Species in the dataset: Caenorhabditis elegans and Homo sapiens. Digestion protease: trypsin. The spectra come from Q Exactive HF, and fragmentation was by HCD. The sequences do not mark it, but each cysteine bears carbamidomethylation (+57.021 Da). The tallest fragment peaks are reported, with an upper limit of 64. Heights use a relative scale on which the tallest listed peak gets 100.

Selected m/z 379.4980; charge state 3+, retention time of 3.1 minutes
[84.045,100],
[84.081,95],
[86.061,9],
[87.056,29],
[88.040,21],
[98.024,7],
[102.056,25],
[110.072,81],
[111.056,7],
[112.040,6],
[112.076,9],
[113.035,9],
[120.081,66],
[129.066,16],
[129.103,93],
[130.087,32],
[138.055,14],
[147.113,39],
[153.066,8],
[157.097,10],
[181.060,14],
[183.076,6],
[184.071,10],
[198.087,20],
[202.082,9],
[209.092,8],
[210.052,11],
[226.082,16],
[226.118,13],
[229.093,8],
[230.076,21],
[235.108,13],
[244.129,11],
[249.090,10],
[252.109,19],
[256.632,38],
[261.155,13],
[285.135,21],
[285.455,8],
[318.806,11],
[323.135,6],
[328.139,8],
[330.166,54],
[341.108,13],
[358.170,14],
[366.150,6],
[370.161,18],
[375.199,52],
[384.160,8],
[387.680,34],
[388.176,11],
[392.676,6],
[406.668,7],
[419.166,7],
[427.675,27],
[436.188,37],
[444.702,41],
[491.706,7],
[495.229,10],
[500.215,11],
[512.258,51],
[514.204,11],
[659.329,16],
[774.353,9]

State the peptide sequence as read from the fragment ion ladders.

In neutral form, the 3+ precursor at m/z 379.4980 has a mass of 1135.472 Da.

Reading the y ions from the C-terminus, with water plus a proton (19.018) as the start:
y1 147.113: +128.095 = K
y2 261.155: +114.042 = N
y3 375.199: +114.044 = N
y4 512.258: +137.059 = H
y5 659.329: +147.071 = F
y6 774.353: +115.024 = D
End of the y ladder to MH+: 362.13 = a gap that this step does not resolve

Reading, N- to C-terminus: [362.13]DFHNNK (unresolved stretches are given as masses).

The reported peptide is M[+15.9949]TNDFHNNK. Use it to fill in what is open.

M[+15.9949]TN accounts for the 362.13 gap (calc. 362.126).
Calculated mass 1135.472 Da; observed 1135.472 Da.

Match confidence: near certain
Assigned peaks: 84.081: Imm-K-NH3 | 87.056: Imm-N | 88.040: Imm-D | 110.072: Imm-H | 120.081: Imm-F | 129.103: y1-H2O | 130.087: y1-NH3 | 147.113: y1 | 202.082: ND-CO internal | 229.093: NN internal | 230.076: ND internal | 244.129: y2-NH3 | 249.090: b2 | 252.109: HN internal | 256.632: y4++ | 261.155: y2 | 285.135: FH internal | 330.166: y5++ | 358.170: y3-NH3 | 366.150: HNN internal | 375.199: y3 | 387.680: y6++ | 436.188: y7-NH3++ | 444.702: y7++ | 495.229: y8++ | 512.258: y4 | 514.204: NDFH internal | 659.329: y5 | 774.353: y6